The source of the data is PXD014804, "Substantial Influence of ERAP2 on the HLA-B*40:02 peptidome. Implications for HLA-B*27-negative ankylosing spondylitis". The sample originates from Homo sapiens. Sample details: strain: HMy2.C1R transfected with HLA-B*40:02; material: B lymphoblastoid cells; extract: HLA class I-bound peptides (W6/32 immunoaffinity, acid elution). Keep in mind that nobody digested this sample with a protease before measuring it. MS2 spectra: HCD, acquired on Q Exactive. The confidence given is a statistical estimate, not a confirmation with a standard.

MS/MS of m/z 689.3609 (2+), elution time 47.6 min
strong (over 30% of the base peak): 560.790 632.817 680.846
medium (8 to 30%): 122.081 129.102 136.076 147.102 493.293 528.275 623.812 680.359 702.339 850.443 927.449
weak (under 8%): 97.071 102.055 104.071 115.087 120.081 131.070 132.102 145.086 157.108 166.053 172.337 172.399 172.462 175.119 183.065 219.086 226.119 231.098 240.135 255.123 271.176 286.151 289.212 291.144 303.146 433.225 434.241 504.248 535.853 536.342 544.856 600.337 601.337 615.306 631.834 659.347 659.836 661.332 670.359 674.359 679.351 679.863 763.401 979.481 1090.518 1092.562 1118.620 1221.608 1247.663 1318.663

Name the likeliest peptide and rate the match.
REIESSPQYRL - 99%

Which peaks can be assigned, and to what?
680.846 is prec-NH3^2; 623.812 is b10^2; 850.443 is y7; 927.449 is b8; 702.339 is b6; 528.275 is b4; 136.076 is Imm-Y; 680.359 is prec-H2O^2; 1221.608 is y10; 1092.562 is y9; 615.306 is b5; 132.102 is y1; 271.176 is y2-NH3; 659.347 is y5-NH3; 1090.518 is b9; 434.241 is y3-NH3; 286.151 is b2; 979.481 is y8; 102.055 is Imm-E; 763.401 is y6

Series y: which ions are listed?
y1, y6, y7, y8, y9 and y10.